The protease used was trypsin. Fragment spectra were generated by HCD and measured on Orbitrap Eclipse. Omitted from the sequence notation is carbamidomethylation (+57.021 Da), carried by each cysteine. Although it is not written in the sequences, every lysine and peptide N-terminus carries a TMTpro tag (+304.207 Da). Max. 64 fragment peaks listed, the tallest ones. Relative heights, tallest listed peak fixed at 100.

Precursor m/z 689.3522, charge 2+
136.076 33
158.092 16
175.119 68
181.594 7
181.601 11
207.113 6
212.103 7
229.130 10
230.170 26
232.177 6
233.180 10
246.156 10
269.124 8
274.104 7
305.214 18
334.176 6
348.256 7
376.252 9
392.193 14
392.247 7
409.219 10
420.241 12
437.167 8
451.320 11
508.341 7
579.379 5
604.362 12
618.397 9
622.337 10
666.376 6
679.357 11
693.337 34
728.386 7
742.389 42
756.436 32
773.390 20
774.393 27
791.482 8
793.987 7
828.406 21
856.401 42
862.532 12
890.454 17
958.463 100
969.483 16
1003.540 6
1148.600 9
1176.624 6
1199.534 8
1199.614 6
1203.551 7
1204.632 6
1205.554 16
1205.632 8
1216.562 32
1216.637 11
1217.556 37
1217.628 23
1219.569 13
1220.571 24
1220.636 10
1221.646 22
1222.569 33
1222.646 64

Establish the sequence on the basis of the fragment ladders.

A precursor at m/z 689.3522 with charge 2+ means a neutral mass of 1376.690 Da.

y fragments, read from the C-terminus, starting with one water and one proton (19.018):
y1 175.119: +156.101 = R
y2 246.156: +71.037 = A
y3 409.219: +163.063 = Y
y ion 742.389: +333.170 = a gap, not read here
y ion 958.463: +216.074 = a gap consistent with D + T, or E + S
MH+ - last y ion: 419.23 = D with the terminal +304.21

b series | from N-terminus | start H+ (1.007):
b1 420.241: +419.234 = D with the terminal +304.21
b ion 693.337: +273.096 = a gap consistent with C(+57.02) + L/I, or S + W
b ion 856.401: +163.064 = Y
b ion 969.483: +113.082 = L/I
The last b ion falls 390.20 short of MH+ minus water, which corresponds to a gap, not read here

b 693.337 plus y 742.389 differs from the neutral mass plus two protons by 57.02 = G

So far the sequence reads D<216.074>GYLYAR, with masses in place of the unread parts. L is written for L/I.

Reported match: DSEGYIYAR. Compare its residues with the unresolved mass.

- SE: calculated 216.075, observed 216.074
Peptide mass: 1376.690 Da (calculated).

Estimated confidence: 0.99
Peaks accounted for:
175.12	y1
246.16	y2
409.22	y3
742.39	y6
958.46	y8
420.24	b1
693.34	b4
856.40	b5
969.48	b6
158.09	y1-NH3
229.13	y2-NH3
392.19	y3-NH3
392.25	a1
828.41	a5
274.10	SEG internal
334.18	GYI internal
437.17	SEGY internal
136.08	immonium Y
305.21	tag ion